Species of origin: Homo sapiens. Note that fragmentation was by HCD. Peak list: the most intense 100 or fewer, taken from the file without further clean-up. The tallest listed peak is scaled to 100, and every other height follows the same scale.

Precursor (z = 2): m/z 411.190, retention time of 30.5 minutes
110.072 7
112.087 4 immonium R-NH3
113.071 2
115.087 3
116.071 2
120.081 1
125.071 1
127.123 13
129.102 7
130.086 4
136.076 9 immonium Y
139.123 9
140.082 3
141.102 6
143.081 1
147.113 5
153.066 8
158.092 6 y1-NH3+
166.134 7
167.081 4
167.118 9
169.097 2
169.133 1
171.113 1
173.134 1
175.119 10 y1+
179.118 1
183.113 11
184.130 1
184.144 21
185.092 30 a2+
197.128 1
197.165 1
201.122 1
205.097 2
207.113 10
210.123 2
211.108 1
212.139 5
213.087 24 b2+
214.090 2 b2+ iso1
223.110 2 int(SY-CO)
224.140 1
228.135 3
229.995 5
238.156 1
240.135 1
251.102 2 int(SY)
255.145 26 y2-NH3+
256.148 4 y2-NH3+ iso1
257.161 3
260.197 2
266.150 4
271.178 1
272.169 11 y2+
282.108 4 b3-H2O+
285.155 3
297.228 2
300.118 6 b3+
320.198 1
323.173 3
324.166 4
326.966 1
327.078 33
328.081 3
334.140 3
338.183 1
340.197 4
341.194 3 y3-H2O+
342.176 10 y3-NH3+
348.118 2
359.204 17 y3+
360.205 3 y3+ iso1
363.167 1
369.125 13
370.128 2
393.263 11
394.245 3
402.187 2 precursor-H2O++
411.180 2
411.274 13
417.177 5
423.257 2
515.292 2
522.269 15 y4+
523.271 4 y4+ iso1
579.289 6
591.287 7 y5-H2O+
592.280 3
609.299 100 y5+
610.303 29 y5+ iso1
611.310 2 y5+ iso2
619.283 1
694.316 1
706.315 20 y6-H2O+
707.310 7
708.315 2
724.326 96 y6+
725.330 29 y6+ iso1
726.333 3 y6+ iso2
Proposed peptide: PDSYSPR
Estimated probability: 90%
Close rivals: -
Formula: C35H52N10O13
Intensity explained: 61%
Backbone bonds with an ion: 6 of 6
Organism: Homo sapiens
Neutral mass: 820.365 Da